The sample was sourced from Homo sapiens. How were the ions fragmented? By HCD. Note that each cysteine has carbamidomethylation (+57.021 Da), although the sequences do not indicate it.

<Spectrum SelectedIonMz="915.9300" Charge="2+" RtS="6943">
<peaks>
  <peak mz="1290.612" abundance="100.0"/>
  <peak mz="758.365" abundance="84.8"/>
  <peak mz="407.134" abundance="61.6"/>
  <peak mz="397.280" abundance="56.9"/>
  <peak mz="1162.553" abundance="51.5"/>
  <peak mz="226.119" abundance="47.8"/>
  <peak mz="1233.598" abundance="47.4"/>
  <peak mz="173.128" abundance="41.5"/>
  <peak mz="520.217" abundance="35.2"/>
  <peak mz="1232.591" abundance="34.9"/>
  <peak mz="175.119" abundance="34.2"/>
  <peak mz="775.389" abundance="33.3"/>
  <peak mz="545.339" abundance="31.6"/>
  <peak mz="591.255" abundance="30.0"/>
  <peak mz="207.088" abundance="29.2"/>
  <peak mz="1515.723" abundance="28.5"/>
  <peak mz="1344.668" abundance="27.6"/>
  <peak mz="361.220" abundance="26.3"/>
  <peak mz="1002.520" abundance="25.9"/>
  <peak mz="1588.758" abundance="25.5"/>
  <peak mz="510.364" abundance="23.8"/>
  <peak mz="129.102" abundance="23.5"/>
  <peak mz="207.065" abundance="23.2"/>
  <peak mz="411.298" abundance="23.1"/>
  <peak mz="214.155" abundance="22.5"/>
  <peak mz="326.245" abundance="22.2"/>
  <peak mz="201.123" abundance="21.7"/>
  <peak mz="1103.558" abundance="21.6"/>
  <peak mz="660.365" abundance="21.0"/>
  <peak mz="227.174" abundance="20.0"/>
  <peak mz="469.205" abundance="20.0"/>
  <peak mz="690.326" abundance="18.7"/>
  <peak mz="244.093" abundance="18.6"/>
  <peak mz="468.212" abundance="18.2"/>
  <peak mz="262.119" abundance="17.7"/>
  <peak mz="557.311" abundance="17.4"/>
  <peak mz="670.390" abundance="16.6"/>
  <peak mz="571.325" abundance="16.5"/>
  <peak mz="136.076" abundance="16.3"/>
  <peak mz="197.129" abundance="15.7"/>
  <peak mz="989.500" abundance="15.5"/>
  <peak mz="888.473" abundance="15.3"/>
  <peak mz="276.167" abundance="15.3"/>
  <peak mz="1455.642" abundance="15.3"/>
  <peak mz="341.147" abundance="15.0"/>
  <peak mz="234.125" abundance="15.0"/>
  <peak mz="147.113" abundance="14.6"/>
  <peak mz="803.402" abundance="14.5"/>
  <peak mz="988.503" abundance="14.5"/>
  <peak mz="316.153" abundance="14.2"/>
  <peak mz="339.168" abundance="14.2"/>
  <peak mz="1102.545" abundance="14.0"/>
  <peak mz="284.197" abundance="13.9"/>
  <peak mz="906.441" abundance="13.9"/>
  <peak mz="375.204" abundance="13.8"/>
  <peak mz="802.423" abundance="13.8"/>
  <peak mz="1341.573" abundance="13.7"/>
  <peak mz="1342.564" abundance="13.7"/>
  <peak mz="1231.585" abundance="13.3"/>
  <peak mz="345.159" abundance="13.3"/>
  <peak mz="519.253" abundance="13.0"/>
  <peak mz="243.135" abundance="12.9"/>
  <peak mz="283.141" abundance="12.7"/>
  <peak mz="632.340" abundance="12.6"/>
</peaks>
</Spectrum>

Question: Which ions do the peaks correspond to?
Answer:
175.119	y1
361.220	y3
545.339	y5
660.365	y6
775.389	y7
888.473	y8
1002.520	y9
1162.553	y10
1233.598	y11
1290.612	y12
1515.723	y14
758.365	y14++
201.123	b2
316.153	b3
173.128	a2
283.141	internal-PQG
341.147	internal-DPQ

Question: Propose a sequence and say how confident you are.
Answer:
1) TVDPQGACNLDDALSVR (secure)

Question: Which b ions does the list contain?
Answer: b2 and b3.

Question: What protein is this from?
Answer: 3'-5' exoribonuclease HELZ2 (HELZ2, Q9BYK8), residues 1591 to 1607.

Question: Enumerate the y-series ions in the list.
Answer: y1, y3, y5, y6, y7, y8, y9, y10, y11, y12 and y14.

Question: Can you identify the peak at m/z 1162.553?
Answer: The identity of the m/z 1162.553 peak is y10: the last 10 residues (CNLDDALSVR), charge 1+.